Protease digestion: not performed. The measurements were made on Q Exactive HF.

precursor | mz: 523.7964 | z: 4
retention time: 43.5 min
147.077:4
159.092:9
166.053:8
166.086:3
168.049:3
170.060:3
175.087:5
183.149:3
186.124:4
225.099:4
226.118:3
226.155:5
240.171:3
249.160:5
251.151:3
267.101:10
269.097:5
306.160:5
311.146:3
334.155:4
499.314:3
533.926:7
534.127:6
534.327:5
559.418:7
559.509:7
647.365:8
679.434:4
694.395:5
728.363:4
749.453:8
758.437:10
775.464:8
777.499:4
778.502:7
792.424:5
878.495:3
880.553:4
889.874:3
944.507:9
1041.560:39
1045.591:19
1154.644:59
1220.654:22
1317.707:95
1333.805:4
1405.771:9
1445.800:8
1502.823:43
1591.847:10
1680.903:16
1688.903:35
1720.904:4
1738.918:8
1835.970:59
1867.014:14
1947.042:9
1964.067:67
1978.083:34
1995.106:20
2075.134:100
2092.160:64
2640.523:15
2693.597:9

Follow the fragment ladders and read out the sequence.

Precursor (4+) at m/z 523.7964: neutral mass 2091.156 Da.

From the C-terminus, the y series, with water plus one proton (19.018) as its origin:
y(n) 749.453: +730.435 = a gap, not read here
y(n) 878.495: +129.042 = E
y(n) 1041.560: +163.065 = Y
y(n) 1154.644: +113.084 = L/I
y(n) 1317.707: +163.063 = Y
y(n) 1445.800: +128.093 = K
y(n) 1502.823: +57.023 = G
y(n) 1688.903: +186.080 = W
y(n) 1835.970: +147.067 = F
y(n) 1964.067: +128.097 = K
Delta (MH+ - last y): 128.10 = K

Here is the b series, read from the N-terminus and starting from a proton (1.007):
b(n) 647.365: +646.358 = a gap, not read here
b(n) 775.464: +128.099 = K

Sequence with mass gaps: KKFWGKYLYE<gap 730.435>. I and L are not distinguished.

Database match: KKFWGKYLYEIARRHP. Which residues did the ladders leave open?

730.435 = IARRHP (calculated 730.435)
Total: 2091.153 Da calculated, 2091.156 Da from the precursor.

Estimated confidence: near certain, 99%
Identified fragments:
ion	m/z
y6	749.45
y7	878.50
y8	1041.56
y9	1154.64
y10	1317.71
y11	1445.80
y12	1502.82
y13	1688.90
y14	1835.97
y15	1964.07
b5	647.37
b6	775.46
y15-NH3	1947.04
b2-NH3	240.17
b6-NH3	758.44
precursor	2092.16
internal GK	186.12
internal FW-CO	306.16
internal FW	334.16
imm. W	159.09